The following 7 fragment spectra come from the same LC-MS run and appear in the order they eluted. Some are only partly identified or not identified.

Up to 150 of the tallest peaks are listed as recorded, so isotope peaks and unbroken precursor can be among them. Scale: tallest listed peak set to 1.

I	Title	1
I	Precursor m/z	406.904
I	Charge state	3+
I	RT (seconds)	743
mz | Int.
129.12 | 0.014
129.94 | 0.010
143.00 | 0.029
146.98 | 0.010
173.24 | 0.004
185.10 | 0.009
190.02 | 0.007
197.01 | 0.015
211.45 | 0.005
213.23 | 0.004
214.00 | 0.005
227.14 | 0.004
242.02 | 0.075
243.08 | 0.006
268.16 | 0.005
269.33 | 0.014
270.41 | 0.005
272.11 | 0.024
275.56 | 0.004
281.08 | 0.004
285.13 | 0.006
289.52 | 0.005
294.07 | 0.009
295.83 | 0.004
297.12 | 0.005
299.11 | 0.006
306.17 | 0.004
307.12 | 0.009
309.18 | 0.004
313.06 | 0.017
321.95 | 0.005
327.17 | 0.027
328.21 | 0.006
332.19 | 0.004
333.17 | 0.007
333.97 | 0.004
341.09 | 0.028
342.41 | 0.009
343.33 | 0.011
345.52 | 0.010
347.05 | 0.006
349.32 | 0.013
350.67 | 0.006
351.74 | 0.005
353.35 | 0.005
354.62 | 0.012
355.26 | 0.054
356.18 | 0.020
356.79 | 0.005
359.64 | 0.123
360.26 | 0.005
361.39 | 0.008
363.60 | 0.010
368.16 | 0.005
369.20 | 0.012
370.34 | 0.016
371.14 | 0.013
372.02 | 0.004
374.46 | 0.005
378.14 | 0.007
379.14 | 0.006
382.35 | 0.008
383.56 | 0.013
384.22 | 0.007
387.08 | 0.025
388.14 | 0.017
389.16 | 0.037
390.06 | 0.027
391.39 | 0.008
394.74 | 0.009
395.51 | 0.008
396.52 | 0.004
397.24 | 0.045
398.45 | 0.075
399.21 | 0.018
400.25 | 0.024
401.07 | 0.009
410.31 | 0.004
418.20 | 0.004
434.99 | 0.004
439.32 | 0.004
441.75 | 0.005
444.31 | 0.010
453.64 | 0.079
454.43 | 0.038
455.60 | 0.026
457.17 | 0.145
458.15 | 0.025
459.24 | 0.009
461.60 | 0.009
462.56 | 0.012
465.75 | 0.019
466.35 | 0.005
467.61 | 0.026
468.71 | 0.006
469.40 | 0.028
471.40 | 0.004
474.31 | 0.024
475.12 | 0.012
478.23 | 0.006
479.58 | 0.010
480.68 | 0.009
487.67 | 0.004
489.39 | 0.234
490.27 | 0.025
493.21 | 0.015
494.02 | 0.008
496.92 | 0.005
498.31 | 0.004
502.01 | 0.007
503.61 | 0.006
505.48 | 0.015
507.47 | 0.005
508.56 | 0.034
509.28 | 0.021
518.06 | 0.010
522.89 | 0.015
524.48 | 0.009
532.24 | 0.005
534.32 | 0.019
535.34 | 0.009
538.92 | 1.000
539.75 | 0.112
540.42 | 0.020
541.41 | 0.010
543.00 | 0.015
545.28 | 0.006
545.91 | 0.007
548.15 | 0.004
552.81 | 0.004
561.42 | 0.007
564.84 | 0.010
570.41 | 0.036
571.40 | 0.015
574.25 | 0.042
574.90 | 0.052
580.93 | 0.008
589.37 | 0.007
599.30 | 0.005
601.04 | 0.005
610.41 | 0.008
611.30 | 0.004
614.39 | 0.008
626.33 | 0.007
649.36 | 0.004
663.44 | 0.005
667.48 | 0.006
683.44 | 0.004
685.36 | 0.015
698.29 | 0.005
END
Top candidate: unknown
Precursor neutral mass: 1217.690 Da

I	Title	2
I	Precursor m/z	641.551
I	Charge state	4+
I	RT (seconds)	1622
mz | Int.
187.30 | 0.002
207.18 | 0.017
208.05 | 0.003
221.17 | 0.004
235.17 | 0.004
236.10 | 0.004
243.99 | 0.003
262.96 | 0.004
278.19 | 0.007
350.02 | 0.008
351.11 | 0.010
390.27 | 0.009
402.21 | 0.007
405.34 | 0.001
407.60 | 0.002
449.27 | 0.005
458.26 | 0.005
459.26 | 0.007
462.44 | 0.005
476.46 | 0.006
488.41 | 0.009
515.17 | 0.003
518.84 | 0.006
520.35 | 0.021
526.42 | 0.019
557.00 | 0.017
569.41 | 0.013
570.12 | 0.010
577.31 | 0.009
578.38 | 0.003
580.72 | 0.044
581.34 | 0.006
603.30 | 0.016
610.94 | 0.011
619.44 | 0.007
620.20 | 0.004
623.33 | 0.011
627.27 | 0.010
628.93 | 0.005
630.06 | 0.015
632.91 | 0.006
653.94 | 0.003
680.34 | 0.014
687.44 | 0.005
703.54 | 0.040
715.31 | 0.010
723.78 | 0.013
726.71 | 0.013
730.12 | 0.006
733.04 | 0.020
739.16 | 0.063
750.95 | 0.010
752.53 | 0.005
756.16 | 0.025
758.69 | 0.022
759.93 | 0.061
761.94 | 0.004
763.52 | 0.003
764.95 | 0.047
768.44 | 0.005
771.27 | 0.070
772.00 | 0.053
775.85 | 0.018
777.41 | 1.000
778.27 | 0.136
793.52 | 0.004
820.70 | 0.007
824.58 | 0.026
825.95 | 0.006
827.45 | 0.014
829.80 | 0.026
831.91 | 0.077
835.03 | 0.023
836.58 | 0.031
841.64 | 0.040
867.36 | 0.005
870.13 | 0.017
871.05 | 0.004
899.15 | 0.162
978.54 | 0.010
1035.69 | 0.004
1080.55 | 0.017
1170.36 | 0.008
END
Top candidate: no peptide assigned
Precursor neutral mass: 2562.175 Da

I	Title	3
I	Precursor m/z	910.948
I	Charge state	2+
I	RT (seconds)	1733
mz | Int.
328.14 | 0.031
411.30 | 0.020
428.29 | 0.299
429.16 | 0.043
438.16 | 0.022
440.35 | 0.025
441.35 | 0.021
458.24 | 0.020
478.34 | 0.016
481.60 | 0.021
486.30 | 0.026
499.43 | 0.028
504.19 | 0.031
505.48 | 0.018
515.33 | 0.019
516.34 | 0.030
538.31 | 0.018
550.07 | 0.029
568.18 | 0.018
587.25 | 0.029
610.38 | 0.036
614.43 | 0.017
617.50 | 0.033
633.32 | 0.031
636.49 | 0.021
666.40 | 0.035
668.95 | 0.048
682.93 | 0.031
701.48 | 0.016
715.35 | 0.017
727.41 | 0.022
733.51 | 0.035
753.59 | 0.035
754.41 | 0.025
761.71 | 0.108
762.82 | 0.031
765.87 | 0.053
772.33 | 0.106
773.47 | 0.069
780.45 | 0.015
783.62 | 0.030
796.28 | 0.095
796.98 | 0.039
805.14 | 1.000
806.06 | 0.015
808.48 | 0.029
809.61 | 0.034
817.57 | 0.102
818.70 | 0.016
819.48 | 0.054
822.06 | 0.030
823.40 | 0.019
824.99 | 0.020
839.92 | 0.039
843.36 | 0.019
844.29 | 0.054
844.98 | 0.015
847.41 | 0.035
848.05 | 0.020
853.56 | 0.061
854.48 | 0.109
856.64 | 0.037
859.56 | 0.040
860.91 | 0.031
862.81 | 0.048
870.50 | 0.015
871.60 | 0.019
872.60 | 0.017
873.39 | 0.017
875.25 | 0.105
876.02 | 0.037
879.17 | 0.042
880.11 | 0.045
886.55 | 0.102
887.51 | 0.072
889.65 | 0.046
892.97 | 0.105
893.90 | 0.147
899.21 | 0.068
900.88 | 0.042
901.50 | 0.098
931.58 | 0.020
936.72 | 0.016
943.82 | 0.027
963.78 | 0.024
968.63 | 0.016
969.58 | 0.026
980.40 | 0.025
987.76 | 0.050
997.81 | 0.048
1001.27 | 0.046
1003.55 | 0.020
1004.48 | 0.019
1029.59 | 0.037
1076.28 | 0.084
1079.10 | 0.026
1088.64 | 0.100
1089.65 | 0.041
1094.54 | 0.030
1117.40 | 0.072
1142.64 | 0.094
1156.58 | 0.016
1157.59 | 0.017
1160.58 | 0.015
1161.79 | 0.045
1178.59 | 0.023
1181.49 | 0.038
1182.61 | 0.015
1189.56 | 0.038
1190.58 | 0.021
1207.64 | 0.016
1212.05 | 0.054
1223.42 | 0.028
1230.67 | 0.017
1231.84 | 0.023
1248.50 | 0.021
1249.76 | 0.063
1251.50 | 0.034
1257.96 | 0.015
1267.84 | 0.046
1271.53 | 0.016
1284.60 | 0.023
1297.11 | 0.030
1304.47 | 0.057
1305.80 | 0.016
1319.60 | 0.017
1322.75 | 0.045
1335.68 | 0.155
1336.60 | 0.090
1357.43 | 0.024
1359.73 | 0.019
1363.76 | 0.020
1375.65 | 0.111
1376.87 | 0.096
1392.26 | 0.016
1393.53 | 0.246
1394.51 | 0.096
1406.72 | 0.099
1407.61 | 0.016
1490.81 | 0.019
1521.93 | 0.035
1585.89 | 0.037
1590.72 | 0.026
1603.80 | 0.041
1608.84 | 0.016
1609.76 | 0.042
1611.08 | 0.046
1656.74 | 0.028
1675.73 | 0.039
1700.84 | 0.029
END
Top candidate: unidentified
Precursor neutral mass: 1819.881 Da

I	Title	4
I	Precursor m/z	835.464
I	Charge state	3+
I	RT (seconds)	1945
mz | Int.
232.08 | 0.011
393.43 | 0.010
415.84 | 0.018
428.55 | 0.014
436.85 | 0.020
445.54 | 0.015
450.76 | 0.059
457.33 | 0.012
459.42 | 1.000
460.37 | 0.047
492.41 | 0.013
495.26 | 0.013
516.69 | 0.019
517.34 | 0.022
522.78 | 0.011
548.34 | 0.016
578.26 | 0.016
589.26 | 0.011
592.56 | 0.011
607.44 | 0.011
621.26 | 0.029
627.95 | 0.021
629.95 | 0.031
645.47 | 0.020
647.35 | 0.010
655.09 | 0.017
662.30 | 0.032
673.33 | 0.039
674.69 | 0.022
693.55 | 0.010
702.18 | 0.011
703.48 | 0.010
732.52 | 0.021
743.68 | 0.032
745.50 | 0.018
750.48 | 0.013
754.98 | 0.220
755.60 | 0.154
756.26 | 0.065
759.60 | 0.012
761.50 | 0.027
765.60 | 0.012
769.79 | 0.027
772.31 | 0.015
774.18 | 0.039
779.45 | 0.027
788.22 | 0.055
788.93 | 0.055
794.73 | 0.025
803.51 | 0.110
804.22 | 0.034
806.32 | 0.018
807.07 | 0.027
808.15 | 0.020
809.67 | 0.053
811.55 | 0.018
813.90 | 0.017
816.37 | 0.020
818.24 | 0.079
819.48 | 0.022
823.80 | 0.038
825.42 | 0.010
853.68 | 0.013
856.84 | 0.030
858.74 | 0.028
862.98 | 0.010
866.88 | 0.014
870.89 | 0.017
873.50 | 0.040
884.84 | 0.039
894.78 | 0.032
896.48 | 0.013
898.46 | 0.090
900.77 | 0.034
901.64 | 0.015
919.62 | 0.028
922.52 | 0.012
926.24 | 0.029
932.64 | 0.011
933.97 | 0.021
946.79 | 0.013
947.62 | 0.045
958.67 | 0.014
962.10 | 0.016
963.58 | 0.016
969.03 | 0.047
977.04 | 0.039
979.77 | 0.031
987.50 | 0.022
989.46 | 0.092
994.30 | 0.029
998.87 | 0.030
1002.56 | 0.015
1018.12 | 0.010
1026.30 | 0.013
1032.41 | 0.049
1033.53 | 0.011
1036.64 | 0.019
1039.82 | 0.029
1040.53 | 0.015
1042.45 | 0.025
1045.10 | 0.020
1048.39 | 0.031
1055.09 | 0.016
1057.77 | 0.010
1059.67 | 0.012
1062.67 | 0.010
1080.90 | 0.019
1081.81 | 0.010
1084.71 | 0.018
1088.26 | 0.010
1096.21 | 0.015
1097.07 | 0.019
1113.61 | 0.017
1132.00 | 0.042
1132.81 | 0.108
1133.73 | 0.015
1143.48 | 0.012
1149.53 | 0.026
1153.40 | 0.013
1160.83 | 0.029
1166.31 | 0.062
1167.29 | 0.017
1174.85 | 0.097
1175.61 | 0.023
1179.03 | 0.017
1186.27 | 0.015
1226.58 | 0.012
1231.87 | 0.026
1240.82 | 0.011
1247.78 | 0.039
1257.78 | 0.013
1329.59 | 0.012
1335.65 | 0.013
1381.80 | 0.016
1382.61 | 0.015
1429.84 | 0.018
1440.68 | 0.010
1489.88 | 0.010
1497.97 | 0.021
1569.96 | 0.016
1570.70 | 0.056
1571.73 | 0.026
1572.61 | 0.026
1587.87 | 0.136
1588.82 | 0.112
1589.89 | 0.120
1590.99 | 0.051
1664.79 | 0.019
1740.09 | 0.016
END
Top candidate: RPGTLSPQPLLSPQDPAALSFRR
Est. probability: 90%
Theoretical neutral mass: 2503.3659 Da
Precursor neutral mass: 2503.370 Da
Residues the ladder does not order: P2-P7, Q8-S12, P13-Q14, P16-R23
Peak annotations: 459.42 -> y8++; 803.51 -> y7-NH3+; 898.46 -> y16++; 1032.41 -> y9+; 1033.53 -> y9+ 13C; 1174.85 -> y22++; 1247.78 -> b12+; 1587.87 -> b15+; 1588.82 -> b15+ 13C

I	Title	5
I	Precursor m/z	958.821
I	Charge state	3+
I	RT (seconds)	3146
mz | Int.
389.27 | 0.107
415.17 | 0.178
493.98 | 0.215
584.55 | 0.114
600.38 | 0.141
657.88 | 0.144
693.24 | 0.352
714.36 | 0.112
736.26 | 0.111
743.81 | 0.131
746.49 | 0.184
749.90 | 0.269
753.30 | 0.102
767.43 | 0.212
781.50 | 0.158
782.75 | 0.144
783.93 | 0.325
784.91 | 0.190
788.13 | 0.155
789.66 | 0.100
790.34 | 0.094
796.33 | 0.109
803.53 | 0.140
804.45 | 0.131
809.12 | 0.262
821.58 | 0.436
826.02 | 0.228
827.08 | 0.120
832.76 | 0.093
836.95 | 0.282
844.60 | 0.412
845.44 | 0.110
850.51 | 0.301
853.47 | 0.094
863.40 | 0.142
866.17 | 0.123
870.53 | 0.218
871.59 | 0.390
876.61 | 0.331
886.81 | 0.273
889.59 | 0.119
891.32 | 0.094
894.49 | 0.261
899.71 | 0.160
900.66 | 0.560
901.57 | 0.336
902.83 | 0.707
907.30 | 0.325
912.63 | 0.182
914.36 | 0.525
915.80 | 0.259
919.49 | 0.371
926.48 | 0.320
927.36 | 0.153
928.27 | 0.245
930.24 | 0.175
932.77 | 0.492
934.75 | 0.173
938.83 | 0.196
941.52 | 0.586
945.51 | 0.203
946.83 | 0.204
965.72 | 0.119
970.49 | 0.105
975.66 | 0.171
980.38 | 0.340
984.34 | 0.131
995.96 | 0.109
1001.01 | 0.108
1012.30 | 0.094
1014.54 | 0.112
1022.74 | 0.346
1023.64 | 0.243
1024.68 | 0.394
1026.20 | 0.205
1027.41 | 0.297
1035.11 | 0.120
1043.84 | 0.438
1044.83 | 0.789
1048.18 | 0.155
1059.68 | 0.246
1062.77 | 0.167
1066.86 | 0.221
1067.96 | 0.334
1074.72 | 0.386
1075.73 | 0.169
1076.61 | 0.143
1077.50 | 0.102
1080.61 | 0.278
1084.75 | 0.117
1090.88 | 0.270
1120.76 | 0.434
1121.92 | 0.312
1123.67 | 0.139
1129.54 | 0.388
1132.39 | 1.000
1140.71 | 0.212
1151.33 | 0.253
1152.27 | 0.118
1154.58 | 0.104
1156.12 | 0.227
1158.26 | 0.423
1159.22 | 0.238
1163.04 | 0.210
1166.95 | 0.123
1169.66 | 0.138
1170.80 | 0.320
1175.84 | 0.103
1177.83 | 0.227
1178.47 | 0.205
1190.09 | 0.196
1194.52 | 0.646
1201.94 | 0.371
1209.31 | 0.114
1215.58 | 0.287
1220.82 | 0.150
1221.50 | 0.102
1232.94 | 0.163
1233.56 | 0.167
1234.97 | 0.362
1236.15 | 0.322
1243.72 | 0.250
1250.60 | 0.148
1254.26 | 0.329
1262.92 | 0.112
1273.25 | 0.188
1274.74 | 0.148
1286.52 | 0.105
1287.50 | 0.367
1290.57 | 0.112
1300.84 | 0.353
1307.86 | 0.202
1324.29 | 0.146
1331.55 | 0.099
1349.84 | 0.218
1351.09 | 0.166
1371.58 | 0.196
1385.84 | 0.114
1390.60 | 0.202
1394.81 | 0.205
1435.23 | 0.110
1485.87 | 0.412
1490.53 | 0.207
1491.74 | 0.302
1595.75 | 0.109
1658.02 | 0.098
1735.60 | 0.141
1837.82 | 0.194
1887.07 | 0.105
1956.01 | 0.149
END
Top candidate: SVGATDGSSWEGVGVTPNVVVSSELALTR
Est. probability: 90%
Theoretical neutral mass: 2873.4407 Da
Precursor neutral mass: 2873.441 Da
Residues the ladder does not order: S1-E11, G12-V13, T16-P17, N18-V19, S23-A26, L27-R29
Peak annotations: 389.27 -> y3+; 789.66 -> y7+; 821.58 -> y16++; 876.61 -> y8+; 899.71 -> y18++; 941.52 -> b20-H2O++; 975.66 -> y9+; 1043.84 -> b22++; 1074.72 -> y10+; 1075.73 -> y10+ 13C; 1215.58 -> b13-H2O+; 1233.56 -> b13+; 1243.72 -> b26++; 1287.50 -> y12+; 1290.57 -> b14+; 1485.87 -> y14+

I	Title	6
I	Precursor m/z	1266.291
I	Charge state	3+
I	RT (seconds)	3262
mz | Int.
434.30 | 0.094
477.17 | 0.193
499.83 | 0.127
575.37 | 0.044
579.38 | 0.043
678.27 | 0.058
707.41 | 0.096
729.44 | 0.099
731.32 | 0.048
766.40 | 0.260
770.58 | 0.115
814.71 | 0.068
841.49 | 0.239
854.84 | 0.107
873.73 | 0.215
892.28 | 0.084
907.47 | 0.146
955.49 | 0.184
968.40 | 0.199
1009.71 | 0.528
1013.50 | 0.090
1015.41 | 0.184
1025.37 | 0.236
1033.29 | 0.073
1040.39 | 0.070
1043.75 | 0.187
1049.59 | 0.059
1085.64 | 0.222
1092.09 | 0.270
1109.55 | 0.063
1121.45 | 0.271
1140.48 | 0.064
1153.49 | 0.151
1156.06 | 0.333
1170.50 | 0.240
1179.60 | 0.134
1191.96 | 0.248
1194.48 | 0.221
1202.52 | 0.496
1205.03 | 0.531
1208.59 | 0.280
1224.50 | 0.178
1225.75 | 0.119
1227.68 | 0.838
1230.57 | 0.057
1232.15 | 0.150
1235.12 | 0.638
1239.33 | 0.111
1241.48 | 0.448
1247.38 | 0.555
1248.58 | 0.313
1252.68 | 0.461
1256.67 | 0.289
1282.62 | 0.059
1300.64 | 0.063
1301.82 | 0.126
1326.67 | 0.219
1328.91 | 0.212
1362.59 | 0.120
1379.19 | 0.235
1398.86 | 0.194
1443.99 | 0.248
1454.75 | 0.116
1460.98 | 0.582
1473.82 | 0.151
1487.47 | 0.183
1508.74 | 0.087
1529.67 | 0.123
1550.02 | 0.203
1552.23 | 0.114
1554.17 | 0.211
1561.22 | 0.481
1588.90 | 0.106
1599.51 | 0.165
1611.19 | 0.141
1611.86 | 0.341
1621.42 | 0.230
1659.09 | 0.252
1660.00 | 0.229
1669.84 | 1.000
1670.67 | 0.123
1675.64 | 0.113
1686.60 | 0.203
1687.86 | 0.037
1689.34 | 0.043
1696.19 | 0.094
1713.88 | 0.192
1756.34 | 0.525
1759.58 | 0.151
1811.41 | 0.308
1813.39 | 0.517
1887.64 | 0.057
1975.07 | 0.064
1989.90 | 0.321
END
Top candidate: no peptide assigned
Precursor neutral mass: 3795.851 Da

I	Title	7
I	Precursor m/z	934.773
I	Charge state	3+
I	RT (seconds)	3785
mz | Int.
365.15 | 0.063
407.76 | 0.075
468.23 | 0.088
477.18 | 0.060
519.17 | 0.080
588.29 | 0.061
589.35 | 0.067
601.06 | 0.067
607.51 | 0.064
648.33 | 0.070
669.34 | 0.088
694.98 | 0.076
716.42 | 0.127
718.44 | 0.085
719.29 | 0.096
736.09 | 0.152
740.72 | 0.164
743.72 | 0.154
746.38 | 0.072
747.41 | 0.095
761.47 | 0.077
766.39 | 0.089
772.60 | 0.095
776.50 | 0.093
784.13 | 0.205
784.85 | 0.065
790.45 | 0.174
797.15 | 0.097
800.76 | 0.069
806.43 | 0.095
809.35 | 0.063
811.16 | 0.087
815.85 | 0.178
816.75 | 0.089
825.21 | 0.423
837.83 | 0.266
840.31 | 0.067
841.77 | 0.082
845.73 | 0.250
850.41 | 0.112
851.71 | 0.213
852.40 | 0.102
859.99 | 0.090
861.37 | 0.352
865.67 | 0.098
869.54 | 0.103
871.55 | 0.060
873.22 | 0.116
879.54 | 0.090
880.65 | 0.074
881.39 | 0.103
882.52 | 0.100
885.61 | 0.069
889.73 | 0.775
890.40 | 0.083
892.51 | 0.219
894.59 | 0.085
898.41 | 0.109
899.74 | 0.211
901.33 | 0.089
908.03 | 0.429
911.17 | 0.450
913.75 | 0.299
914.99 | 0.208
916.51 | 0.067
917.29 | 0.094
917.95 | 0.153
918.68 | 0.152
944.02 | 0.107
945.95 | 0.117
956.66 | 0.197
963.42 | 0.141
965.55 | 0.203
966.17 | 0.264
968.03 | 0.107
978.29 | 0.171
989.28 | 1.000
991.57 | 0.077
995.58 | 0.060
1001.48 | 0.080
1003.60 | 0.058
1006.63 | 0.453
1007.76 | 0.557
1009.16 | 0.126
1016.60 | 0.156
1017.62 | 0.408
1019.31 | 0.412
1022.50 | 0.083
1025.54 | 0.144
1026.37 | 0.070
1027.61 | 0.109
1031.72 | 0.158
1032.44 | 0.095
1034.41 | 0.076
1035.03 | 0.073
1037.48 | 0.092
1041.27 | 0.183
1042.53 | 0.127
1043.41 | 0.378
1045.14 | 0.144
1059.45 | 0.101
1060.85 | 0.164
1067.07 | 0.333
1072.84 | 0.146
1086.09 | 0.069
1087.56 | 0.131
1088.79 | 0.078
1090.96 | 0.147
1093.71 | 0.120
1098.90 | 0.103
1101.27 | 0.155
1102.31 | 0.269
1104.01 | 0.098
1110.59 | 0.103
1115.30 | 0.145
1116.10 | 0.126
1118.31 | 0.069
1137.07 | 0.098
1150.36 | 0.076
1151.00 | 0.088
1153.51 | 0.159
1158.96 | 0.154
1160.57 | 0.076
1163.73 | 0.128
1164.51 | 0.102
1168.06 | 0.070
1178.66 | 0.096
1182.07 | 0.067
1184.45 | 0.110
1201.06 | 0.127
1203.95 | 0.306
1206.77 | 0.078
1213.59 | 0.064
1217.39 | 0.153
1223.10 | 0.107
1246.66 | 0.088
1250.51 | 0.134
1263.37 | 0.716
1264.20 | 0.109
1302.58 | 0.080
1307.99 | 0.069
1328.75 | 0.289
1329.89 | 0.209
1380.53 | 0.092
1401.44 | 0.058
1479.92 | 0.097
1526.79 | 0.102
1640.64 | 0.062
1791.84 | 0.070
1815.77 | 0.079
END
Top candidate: VLLDNYC[Carbamidomethyl]FPENLM[Oxidation]GMQAAIEQAMK
Est. probability: 70%
Lower-ranked matches: VLLDNYC[Carbamidomethyl]FPENLMGM[Oxidation]QAAIEQAMK 20%
Precursor neutral mass: 2801.297 Da
Peak annotations, taking the likeliest candidate: 477.18 -> y4+; 588.29 -> y5-H2O+; 718.44 -> b6+; 719.29 -> y6+ or y13++; 776.50 -> y14++; 790.45 -> y7+; 861.37 -> y8+; 889.73 -> y16++; 989.28 -> y9+; 1006.63 -> b17++; 1025.54 -> b8+; 1026.37 -> b8+ 13C; 1042.53 -> b18++; 1043.41 -> y18++; 1160.57 -> y11-NH3+; 1163.73 -> b20++; 1263.37 -> b22++; 1328.75 -> b23++

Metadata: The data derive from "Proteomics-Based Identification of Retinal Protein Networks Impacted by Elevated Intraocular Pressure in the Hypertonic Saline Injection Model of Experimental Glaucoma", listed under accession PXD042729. The specimen is from Rattus norvegicus. The sample: strain: Brown Norway; material: retina. Protein cleavage by trypsin. Mass spectrometer used: LTQ Orbitrap Velos. Expect fragment mass errors of up to 0.5 m/z.